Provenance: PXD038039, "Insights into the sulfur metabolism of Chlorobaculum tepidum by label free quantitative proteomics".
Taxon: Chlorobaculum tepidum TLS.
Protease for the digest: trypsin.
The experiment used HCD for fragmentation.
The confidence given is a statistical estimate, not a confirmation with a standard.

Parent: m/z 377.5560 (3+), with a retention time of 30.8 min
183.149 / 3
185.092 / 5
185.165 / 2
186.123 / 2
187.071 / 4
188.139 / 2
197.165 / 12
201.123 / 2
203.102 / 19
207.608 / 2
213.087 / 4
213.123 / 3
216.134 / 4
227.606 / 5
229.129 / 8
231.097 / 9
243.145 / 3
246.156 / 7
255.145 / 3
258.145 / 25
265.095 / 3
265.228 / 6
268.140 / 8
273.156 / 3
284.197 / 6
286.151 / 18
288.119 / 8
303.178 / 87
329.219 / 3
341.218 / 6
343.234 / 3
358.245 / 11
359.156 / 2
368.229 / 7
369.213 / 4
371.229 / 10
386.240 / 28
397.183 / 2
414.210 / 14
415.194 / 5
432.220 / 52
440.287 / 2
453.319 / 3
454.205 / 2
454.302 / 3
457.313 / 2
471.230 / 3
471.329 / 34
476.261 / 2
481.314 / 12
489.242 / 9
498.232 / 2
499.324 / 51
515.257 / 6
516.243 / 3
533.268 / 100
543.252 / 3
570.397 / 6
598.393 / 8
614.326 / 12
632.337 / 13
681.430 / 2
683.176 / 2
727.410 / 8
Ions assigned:
m/z 187.071: int(EG)
m/z 188.139: a2
m/z 201.123: int(VT)
m/z 203.102: int(TE-CO)
m/z 207.608: y4-H2O²⁺
m/z 213.087: int(TE-H2O)
m/z 216.134: b2
m/z 229.129: y2-NH3
m/z 231.097: int(TE)
m/z 246.156: y2
m/z 255.145: b3-H2O
m/z 258.145: int(SGL)
m/z 273.156: b3
m/z 284.197: int(GLL)
m/z 286.151: y3-NH3
m/z 288.119: int(TEG)
m/z 303.178: y3
m/z 341.218: b7-H2O²⁺
m/z 358.245: a4
m/z 359.156: int(TEGA)
m/z 368.229: b4-H2O
m/z 369.213: b4-NH3
m/z 371.229: int(SGLL)
m/z 386.240: b4
m/z 414.210: y4-H2O
m/z 415.194: y4-NH3
m/z 432.220: y4
m/z 471.329: a5
m/z 481.314: b5-H2O
m/z 499.324: b5
m/z 515.257: y5-H2O
m/z 516.243: y5-NH3
m/z 533.268: y5
m/z 570.397: a6
m/z 598.393: b6
m/z 614.326: y6-H2O
m/z 632.337: y6
m/z 681.430: b7-H2O
m/z 727.410: y7-H2O
First choice: KSGLLVTEGAR, probability 99%
Chemical formula: C48H87N15O16; Calculated monoisotopic mass: 1129.6455 Da; Mass error: +0.6 ppm; Matched intensity: 86%; Bond coverage: 8 of 10; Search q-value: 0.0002; From protein: succinate dehydrogenase (CT2042, Q8KAV9); Measured neutral mass: 1129.646 Da; Order not fixed by the main ion series: K1-S2, A10-R11